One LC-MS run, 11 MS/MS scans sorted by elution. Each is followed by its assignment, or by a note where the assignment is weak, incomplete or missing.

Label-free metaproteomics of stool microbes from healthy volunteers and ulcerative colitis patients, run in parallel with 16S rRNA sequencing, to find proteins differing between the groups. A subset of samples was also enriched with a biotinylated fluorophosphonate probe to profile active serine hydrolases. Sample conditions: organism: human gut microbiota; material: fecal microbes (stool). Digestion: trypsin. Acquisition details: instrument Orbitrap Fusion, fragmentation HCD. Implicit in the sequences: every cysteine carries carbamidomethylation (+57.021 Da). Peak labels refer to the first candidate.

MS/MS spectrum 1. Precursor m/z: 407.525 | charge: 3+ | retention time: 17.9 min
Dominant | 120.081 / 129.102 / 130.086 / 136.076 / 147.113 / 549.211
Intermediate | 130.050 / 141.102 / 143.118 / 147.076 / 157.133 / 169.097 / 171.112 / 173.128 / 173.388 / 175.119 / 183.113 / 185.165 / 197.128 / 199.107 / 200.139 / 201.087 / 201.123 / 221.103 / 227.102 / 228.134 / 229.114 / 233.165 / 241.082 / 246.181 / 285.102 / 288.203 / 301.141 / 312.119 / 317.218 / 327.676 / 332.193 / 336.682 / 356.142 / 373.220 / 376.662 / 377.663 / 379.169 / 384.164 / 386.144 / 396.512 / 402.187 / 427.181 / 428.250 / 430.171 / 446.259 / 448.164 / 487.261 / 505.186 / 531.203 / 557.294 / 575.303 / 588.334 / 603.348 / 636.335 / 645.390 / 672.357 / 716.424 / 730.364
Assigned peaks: no ion series assigned
Possible sequences: unknown
Precursor neutral mass: 1219.553 Da

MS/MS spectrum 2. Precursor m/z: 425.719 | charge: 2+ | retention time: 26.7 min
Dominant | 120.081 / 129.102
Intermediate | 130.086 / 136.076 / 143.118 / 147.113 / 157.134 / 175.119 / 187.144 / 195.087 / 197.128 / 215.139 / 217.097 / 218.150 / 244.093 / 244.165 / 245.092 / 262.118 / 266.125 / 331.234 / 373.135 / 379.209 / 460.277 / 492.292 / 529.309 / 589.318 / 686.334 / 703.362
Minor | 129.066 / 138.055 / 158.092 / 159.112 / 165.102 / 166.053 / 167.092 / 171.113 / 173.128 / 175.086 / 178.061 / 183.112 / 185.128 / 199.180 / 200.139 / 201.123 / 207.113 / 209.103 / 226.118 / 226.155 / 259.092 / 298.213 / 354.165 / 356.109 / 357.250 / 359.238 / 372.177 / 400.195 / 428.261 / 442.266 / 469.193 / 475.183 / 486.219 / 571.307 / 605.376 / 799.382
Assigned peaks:
120.08	Imm-F
129.10	y1-18
130.09	y1-17
147.11	y1
157.13	internal-LA-28
185.13	internal-LA
200.14	y2-18
201.12	y2-17
218.15	y2
244.09	internal-NE
245.09	b2-17
259.09	internal-EE
262.12	b2
331.23	y3
354.17	internal-EEL-18
372.18	internal-EEL
373.14	internal-NEE
442.27	y4-18
460.28	y4
486.22	internal-NEEL
571.31	y5-18
589.32	y5
686.33	y6-17
703.36	y6
Possible sequences:
  FNEELAK (fairly confident, 95%)
Mods: none
Precursor neutral mass: 849.423 Da
Order taken from the database: none

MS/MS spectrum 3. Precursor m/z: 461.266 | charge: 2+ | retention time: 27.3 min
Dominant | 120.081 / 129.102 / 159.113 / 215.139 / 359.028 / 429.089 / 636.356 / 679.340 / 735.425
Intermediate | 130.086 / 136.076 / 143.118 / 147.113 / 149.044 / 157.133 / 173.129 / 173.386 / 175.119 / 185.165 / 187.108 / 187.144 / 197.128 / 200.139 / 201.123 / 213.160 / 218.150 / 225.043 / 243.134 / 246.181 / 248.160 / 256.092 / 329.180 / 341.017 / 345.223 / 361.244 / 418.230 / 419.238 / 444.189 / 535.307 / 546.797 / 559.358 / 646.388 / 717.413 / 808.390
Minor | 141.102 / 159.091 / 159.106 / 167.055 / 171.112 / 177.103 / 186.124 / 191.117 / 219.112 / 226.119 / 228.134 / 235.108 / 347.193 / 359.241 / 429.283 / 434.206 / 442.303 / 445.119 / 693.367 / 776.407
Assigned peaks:
129.10	y1-18
130.09	y1-17
147.11	y1
159.11	a2
187.11	b2
248.16	y2
361.24	y3
535.31	y5
636.36	y6
717.41	y7-18
735.43	y7
Possible sequences:
  SVVTSSLTK (fairly confident, 95%)
Mods: none
Precursor neutral mass: 920.517 Da
Order taken from the database: S1-V2

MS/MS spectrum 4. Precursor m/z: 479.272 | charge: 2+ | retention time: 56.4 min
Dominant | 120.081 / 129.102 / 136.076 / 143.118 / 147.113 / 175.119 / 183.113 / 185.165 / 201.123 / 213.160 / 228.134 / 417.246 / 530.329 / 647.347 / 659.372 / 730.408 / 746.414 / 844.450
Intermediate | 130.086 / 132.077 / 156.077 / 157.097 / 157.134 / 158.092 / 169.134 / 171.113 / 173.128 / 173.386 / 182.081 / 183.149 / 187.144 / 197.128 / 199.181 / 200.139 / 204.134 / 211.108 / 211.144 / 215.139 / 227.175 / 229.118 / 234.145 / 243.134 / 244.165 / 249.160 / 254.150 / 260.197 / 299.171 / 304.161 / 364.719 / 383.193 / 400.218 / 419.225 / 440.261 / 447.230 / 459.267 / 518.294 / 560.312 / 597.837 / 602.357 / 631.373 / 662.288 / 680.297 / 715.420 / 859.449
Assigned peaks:
158.09	y1-17
175.12	y1
200.14	a2
211.11	b2-17
228.13	b2
299.17	b3
304.16	y2
400.22	y3-17
417.25	y3
530.33	y4
659.37	y5
730.41	y6
844.45	y7
Possible sequences:
  LNAELIER (tentative, 50%)
  LNAELLER (tentative, 50%)
The I/L forms fit the peaks equally well.
Precursor neutral mass: 956.529 Da
Likely co-fragmented peptide: VLVSLSAGGR/2 at m/z 479.79, with b2 213.16, y5 447.23, y6 560.31, y7 647.35, y8 746.41

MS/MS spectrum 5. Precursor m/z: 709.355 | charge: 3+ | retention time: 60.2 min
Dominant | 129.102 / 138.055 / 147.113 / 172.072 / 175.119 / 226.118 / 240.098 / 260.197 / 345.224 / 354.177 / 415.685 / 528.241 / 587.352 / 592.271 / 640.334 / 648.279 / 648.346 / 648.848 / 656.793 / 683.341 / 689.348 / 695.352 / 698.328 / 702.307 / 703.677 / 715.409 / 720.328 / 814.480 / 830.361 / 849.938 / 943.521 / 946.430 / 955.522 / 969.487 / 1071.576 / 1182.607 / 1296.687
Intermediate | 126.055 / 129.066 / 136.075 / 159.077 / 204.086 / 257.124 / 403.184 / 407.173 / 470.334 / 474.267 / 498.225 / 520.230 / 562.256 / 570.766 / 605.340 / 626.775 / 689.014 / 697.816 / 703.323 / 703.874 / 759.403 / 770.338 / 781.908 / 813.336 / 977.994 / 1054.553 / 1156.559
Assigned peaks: no ion series assigned
Possible sequences: unassigned
Precursor neutral mass: 2125.043 Da

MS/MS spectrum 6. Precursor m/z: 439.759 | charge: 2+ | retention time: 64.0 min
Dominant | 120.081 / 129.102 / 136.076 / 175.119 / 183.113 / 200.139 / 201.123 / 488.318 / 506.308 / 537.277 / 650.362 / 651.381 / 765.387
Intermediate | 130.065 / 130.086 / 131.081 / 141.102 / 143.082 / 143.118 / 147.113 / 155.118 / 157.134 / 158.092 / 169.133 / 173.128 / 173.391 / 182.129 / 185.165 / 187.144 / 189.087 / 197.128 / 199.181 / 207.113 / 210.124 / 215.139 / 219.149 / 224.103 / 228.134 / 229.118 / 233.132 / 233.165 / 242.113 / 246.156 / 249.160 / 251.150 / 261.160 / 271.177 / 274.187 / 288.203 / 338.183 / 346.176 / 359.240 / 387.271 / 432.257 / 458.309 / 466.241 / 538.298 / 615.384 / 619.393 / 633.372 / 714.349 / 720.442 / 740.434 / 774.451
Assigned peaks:
120.08	Imm-F
131.08	a2
158.09	y1-17
175.12	y1
242.11	b3-18
246.16	y2
359.24	y3
506.31	y4
619.39	y5
720.44	y6
Possible sequences:
  ASTLFLAR (fairly confident, 95%)
Mods: none
Precursor neutral mass: 877.503 Da
Order taken from the database: A1-S2

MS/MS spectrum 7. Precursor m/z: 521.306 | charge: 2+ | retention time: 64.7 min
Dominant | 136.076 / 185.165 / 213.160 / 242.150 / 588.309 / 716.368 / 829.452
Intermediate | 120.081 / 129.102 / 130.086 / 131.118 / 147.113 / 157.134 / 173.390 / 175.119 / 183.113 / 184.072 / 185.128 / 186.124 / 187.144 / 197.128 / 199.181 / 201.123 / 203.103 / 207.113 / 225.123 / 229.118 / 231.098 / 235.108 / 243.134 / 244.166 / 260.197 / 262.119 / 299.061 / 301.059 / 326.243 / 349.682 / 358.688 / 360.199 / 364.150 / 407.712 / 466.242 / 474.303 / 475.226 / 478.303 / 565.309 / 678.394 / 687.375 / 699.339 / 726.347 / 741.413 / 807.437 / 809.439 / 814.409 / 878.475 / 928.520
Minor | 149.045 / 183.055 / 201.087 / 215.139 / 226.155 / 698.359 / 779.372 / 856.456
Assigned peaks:
175.12	y1
185.17	a2
201.12	internal-ID-28
213.16	b2
229.12	internal-ID
242.15	internal-LQ
326.24	b3
349.68	y6-18^2+
358.69	y6^2+
360.20	y3
475.23	y4
588.31	y5
698.36	y6-18
699.34	y6-17
716.37	y6
829.45	y7
928.52	y8
Possible sequences:
  IVLQIDNAR (confident, 98%)
Mods: none
Precursor neutral mass: 1040.597 Da
Order taken from the database: N7-A8

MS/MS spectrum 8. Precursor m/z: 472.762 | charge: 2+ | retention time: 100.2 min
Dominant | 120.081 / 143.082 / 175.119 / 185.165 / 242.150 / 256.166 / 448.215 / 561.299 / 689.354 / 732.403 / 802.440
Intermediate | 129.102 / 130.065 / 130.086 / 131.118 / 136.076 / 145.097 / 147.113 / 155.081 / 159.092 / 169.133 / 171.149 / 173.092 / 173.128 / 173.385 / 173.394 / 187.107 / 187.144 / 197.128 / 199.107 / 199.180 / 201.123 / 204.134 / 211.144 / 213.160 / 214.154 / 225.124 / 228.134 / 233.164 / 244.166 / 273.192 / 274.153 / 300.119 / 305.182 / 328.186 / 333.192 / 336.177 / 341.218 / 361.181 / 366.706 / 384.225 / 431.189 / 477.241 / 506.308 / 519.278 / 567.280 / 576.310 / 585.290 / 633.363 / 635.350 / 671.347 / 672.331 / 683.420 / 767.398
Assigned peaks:
129.10	y1-18
130.09	y1-17
143.08	b2
147.11	y1
256.17	b3
336.18	y5-18^2+
384.23	b4
561.30	y4
671.35	y5-18
672.33	y5-17
689.35	y5
802.44	y6
Possible sequences:
  AAIQEREK (tentative, 55%)
Precursor neutral mass: 943.509 Da

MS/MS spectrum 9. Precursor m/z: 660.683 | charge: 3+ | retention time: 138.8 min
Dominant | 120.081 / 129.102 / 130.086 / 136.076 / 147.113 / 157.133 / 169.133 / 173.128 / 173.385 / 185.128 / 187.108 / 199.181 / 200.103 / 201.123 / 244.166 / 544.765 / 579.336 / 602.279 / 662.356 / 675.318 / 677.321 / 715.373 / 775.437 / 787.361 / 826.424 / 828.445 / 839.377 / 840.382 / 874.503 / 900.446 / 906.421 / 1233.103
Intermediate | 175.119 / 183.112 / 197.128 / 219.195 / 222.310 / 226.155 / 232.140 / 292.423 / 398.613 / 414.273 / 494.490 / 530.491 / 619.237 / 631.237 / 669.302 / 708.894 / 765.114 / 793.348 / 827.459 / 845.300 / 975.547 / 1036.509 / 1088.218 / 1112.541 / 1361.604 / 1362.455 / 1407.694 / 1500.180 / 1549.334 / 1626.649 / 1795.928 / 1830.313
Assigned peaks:
129.10	y1-18
130.09	y1-17
136.08	Imm-Y
147.11	y1
226.16	y2-18
244.17	y2
414.27	y4
544.77	b10-18^2+
662.36	y6
775.44	y7
874.50	y8
906.42	b8
975.55	y9
Possible sequences:
  IKDEYGAEVTVLTM(+15.99)GLPK (fairly confident, 90%)
Mods: oxidation on M14
Precursor neutral mass: 1979.027 Da
Order taken from the database: I1-E8, T13-M14, G15-L16

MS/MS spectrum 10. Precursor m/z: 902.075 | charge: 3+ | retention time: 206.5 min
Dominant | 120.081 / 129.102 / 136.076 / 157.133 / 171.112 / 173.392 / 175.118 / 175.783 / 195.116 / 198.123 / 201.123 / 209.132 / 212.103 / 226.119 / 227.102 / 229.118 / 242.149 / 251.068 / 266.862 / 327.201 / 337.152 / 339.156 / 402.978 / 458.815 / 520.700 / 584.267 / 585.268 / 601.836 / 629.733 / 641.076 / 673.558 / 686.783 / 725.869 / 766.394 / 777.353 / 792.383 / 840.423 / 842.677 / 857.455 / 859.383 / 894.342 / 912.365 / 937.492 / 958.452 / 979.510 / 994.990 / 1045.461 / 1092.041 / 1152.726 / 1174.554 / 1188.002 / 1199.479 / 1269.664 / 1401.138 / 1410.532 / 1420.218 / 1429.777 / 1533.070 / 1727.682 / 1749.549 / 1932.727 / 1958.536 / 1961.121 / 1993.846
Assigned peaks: no ion series assigned
Possible sequences: no confident match
Precursor neutral mass: 2703.203 Da

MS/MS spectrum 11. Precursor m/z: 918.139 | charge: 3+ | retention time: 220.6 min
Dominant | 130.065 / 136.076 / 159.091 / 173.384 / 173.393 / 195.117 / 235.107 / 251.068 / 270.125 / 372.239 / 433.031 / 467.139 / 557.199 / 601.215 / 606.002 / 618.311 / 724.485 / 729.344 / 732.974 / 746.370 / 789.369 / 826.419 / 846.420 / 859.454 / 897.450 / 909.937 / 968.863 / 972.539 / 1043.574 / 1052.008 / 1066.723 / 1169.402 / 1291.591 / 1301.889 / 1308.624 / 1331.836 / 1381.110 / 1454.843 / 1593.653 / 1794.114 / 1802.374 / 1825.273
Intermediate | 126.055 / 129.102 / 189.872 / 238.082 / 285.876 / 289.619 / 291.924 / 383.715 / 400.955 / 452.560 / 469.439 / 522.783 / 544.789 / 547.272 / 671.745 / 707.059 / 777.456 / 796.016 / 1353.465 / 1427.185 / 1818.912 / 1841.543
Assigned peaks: no ion series assigned
Possible sequences: none found
Precursor neutral mass: 2751.395 Da